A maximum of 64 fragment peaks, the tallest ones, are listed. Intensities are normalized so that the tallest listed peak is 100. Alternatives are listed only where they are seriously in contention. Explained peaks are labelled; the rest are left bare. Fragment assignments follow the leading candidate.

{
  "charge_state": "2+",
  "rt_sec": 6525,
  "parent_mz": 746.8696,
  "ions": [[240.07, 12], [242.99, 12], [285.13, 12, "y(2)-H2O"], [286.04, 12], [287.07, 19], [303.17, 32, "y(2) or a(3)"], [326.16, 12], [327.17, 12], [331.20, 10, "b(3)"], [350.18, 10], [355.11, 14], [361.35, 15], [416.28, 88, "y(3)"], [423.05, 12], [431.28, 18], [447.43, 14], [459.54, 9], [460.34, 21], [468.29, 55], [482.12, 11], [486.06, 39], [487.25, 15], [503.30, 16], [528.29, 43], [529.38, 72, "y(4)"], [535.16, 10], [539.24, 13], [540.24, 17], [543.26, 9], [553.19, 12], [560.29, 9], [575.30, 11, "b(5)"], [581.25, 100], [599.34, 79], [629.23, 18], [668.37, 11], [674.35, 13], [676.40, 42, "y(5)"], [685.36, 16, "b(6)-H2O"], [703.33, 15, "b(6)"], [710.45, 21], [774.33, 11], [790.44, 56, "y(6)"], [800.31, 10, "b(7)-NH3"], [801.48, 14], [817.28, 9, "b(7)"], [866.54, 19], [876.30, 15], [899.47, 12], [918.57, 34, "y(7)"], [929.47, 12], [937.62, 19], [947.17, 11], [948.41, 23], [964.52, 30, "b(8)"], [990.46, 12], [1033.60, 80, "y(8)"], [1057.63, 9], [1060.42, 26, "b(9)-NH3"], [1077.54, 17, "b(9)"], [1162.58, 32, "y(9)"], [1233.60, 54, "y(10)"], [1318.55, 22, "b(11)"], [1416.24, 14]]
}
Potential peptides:
1. VC[Carbamidomethyl]AEDQNFLLQR 99%
Modified residues: carbamidomethylation on C2
Elemental formula: C63H101N19O21S
Precursor mass error: +7.1 ppm
Measured neutral mass: 1491.725 Da

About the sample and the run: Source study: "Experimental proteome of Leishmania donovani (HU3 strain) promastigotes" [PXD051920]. Species of origin: Leishmania donovani. Sample details: strain: HU3; material: promastigote cells; time: mid-logarithmic growth phase; medium: RPMI with 10% fetal bovine serum and hemin. The proteins were cleaved with trypsin. Note that the instrument was LTQ Orbitrap Velos. Fragment m/z values are accurate only to about 0.5.